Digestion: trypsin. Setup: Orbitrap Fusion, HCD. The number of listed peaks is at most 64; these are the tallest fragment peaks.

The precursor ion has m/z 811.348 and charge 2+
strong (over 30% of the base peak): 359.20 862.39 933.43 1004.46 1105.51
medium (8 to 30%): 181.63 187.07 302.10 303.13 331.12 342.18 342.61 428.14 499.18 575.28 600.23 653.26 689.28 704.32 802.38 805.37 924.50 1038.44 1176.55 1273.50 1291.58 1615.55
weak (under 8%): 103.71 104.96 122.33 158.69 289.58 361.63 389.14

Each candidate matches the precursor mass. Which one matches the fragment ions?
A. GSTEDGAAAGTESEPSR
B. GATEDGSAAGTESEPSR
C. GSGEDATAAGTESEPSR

(C)
b and y ions with a match: 8 for A, 8 for B and 11 for C.

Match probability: 99%
Matched peaks: 187.07: int GE | 302.10: int GED | 342.18: y3-NH3 | 359.20: y3 | 428.14: b5-H2O | 499.18: b6-H2O | 575.28: y5 | 600.23: b7-H2O | 689.28: b8 | 704.32: y6 | 805.37: y7 | 862.39: y8 | 933.43: y9 | 1004.46: y10 | 1105.51: y11 | 1176.55: y12 | 1291.58: y13